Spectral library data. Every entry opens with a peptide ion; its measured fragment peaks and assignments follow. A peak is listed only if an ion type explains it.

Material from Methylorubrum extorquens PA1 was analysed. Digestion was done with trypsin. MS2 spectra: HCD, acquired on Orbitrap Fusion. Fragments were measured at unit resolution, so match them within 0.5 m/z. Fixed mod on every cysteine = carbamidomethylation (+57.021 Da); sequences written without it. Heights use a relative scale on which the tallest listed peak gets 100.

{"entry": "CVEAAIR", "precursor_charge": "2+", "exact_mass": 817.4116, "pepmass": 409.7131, "masses": [175.09,232.07,260.20,271.22,288.30,359.36,400.87,430.41,431.39,541.43,559.38,560.41,658.54], "heights": [28,100,11,9,6,10,10,34,9,6,77,35,5], "ion": ["y1","a2","b2","y2-NH3 or y5-H2O²⁺","y2","y3","parent-H2O²⁺","y4","y4 isotope","y5-H2O","y5","y5 isotope","y6"]}
Probability correct: 0.99

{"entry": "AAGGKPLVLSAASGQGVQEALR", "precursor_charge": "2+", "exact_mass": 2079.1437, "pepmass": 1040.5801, "masses": [175.10,385.26,488.46,595.61,616.59,694.64,807.54,894.78,897.40,912.69,969.66,1031.80,1036.93,1044.73,1115.70,1123.84,1186.82,1273.78,1274.83,1386.86,1485.96,1696.14,1696.95], "heights": [23,64,24,35,21,50,71,36,24,36,43,98,28,31,56,21,29,62,38,100,28,53,69], "ion": ["y1","b5","y4","b7","y5","b8","b9","b10","b20²⁺","y18²⁺","y20²⁺","parent-H2O²⁺","b12","y10","y11","b13","y12","y13","y13 isotope","y14","y15","y17","y17 isotope"]}
Probability correct: 0.99

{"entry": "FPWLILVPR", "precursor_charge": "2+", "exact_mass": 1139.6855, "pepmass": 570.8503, "masses": [159.13,175.08,217.21,245.09,272.22,354.33,371.34,413.09,431.39,484.41,497.40,526.44,544.31,597.59,598.64,657.62,710.65,711.70,896.72,897.70], "heights": [29,7,37,29,34,8,35,8,23,46,44,7,15,90,12,11,100,12,53,16], "ion": ["immonium W","y1","a2","b2","y2","y3-NH3","y3","b3-H2O","b3","y4","y8²⁺","b4-H2O","b4","y5","y5 isotope","b5","y6","y6 isotope","y7","y7 isotope"]}
Probability correct: 0.99

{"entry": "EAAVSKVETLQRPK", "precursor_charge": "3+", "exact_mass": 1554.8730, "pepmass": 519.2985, "masses": [129.21,183.15,201.14,400.31,429.06,440.38,452.89,513.58,528.44,529.42,550.00,584.67,593.63,641.61,642.94,678.63,742.64,743.67,871.55,970.73], "heights": [13,11,7,6,14,5,24,95,35,10,11,18,100,13,22,47,13,6,14,12], "ion": ["y1-H2O","b2-H2O","b2","y3","y11³⁺","b5-H2O","y12³⁺","parent-H2O³⁺","y4","y4 isotope","y9²⁺","y10-H2O²⁺","y10²⁺","y5","y11²⁺","y12²⁺","y6","y6 isotope","y7","y8"]}
Probability correct: 0.99

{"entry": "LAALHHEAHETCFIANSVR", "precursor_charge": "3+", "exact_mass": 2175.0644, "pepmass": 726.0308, "masses": [256.14,475.39,546.40,555.77,597.02,659.32,668.26,806.68,836.24,904.91,966.47], "heights": [62,29,86,69,40,54,96,39,73,100,22], "ion": ["b3","y4","y5","b10²⁺","b11-H2O²⁺","y6","b18³⁺","y7 or b14-H2O²⁺","y14²⁺","y15²⁺","y8"]}
Probability correct: 0.99